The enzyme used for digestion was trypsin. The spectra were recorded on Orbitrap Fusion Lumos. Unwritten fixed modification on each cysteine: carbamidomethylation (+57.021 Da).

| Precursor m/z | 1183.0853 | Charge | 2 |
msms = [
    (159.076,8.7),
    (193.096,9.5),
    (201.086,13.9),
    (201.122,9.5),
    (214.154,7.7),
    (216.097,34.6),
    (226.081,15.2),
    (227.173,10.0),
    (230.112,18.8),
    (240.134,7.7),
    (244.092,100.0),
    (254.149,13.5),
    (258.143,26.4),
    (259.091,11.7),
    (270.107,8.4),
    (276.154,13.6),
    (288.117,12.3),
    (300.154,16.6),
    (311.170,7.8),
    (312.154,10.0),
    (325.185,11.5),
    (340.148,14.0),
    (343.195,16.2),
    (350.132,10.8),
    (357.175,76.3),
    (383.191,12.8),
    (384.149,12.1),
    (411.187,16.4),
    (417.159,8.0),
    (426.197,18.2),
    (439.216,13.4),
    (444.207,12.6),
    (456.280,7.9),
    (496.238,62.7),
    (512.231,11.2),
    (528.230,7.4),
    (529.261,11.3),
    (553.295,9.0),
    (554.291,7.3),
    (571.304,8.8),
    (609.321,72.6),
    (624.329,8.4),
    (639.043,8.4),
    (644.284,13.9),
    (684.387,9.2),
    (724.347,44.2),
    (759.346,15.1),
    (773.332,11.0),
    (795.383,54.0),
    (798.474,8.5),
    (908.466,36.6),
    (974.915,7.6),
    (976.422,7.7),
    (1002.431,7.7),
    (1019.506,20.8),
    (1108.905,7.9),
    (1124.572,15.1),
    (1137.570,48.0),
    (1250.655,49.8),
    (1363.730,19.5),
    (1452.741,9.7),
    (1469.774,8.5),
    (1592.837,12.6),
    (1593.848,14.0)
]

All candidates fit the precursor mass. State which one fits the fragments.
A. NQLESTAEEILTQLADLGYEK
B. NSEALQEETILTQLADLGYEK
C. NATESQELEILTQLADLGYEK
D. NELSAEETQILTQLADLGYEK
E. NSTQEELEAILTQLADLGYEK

Answer D: NELSAEETQILTQLADLGYEK. How many b and y ions match? 11 for A, 12 for B, 11 for C, 17 for D and 11 for E.

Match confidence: 99%
Ions assigned: 159.076 int(SA), 201.086 int(AE), 201.122 int(LS), 216.097 a(2), 226.081 b(2)-H2O, 227.173 int(IL), 230.112 int(TQ), 244.092 b(2), 258.143 y(2)-H2O, 259.091 int(EE), 270.107 int(SAE-H2O), 276.154 y(2), 288.117 int(SAE), 300.154 int(LAD), 325.185 int(TQI-H2O), 340.148 b(3)-NH3, 343.195 int(TQI), 350.132 int(GYE), 357.175 b(3), 417.159 int(SAEE), 426.197 b(4)-H2O, 439.216 y(3), 444.207 b(4), 456.280 int(TQIL), 496.238 y(4), 609.321 y(5), 644.284 b(6), 724.347 y(6), 773.332 b(7), 795.383 y(7), 908.466 y(8), 1002.431 b(9), 1019.506 y(9)-NH3, 1137.570 y(10), 1250.655 y(11), 1363.730 y(12), 1592.837 y(14), 1593.848 y(14) M+1